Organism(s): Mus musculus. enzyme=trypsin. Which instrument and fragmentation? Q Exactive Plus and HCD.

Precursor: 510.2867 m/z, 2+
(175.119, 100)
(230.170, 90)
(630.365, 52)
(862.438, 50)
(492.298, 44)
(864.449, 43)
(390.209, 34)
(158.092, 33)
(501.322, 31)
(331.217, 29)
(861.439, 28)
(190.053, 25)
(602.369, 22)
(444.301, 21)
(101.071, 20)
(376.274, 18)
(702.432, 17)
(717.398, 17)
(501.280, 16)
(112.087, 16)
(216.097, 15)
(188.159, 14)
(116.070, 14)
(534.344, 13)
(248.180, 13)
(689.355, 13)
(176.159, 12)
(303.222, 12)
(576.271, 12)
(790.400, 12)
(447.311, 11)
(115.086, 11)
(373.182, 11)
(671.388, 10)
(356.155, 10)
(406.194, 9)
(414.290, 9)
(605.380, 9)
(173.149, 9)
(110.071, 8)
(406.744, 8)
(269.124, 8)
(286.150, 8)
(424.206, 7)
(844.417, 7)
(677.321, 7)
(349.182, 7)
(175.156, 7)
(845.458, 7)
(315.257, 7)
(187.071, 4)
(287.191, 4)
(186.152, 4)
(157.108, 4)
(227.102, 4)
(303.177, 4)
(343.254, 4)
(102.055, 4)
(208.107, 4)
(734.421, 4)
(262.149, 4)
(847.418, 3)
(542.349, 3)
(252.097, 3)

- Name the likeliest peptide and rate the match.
  [TMT6plex]-TLGESQR
Assignment confidence: 0.99

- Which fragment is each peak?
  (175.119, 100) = y1
(230.170, 90) = intact tag
(630.365, 52) = b4
(862.438, 50) = ?
(492.298, 44) = ?
(864.449, 43) = ?
(390.209, 34) = y3
(158.092, 33) = y1-NH3
(501.322, 31) = b3
(331.217, 29) = b1
(861.439, 28) = ?
(190.053, 25) = ?
(602.369, 22) = a4
(444.301, 21) = b2
(101.071, 20) = Q immonium
(376.274, 18) = ?
(702.432, 17) = ?
(717.398, 17) = b5
(501.280, 16) = precursor-H2O(2+)
(112.087, 16) = R-NH3 immonium
(216.097, 15) = ?
(188.159, 14) = ?
(116.070, 14) = ?
(534.344, 13) = ?
(248.180, 13) = ?
(689.355, 13) = y6
(176.159, 12) = ?
(303.222, 12) = a1
(576.271, 12) = y5
(790.400, 12) = ?
(447.311, 11) = ?
(115.086, 11) = ?
(373.182, 11) = y3-NH3
(671.388, 10) = ?
(356.155, 10) = ?
(406.194, 9) = ?
(414.290, 9) = ?
(605.380, 9) = ?
(173.149, 9) = ?
(110.071, 8) = ?
(406.744, 8) = ?
(269.124, 8) = ?
(286.150, 8) = y2-NH3
(424.206, 7) = ?
(844.417, 7) = ?
(677.321, 7) = ?
(349.182, 7) = ?
(175.156, 7) = ?
(845.458, 7) = b6
(315.257, 7) = ?
(187.071, 4) = ?
(287.191, 4) = ?
(186.152, 4) = ?
(157.108, 4) = y1-H2O
(227.102, 4) = ?
(303.177, 4) = y2
(343.254, 4) = ?
(102.055, 4) = E immonium
(208.107, 4) = ?
(734.421, 4) = ?
(262.149, 4) = ?
(847.418, 3) = ?
(542.349, 3) = ?
(252.097, 3) = ?

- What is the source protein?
  SLIT-ROBO Rho GTPase-activating protein 2 (Srgap2, Q91Z67), residues 477 to 483.